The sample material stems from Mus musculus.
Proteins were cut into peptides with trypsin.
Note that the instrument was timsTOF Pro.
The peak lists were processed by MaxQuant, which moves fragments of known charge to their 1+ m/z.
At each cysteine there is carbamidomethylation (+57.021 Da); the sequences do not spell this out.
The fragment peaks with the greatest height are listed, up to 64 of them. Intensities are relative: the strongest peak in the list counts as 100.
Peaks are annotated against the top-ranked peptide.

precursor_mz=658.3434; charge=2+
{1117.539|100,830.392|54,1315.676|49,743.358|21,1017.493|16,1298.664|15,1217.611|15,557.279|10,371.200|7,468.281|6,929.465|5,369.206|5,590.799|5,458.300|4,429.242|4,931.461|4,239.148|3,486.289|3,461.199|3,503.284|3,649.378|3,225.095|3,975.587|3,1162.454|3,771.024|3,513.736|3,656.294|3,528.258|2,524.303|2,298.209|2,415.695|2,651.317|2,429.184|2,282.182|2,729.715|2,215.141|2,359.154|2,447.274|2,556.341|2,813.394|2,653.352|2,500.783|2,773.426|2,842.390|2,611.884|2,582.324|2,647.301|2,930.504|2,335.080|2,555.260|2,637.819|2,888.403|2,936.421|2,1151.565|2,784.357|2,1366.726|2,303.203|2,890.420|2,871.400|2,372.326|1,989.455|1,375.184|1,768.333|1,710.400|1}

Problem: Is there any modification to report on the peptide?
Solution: No modification to report.

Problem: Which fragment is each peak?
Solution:
- 1117.539: y9
- 830.392: y6
- 1315.676: parent
- 743.358: y5
- 557.279: y4
- 371.200: y3
- 468.281: b5-H2O
- 929.465: y7
- 369.206: b4-H2O
- 486.289: b5
- 225.095: internal-SH
- 415.695: y6++
- 282.182: b3-H2O
- 1151.565: b10-H2O
- 375.184: internal-TSVS

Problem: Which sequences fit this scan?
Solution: VVTSVSWWSHK, probability 0.99

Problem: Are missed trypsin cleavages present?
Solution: No missed cleavages.